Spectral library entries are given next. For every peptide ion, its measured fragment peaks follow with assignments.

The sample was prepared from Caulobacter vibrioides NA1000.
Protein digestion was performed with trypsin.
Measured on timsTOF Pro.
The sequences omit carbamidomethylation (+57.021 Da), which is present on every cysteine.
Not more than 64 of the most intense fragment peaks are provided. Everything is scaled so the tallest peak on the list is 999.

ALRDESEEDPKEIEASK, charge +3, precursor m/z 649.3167
305.180 (rel. 10) <y3>;
547.311 (rel. 13) <y5>;
573.286 (rel. 10) <y10 2+>;
585.300 (rel. 13) <b5>;
676.350 (rel. 55) <y6>;
801.370 (rel. 33) <b7>;
804.445 (rel. 37) <y7>;
900.417 (rel. 13) <b16 2+>;
901.499 (rel. 343) <y8>;
930.419 (rel. 20) <b8>;
1016.528 (rel. 19) <y9>;
1045.441 (rel. 164) <b9>;
1399.636 (rel. 15) <b12>;
1641.759 (rel. 15) <b14>;
1712.796 (rel. 11) <b15>;
1927.929 (rel. 47);
1945.937 (rel. 999) <parent>;
1946.036 (rel. 22)
Chance of being right: 0.99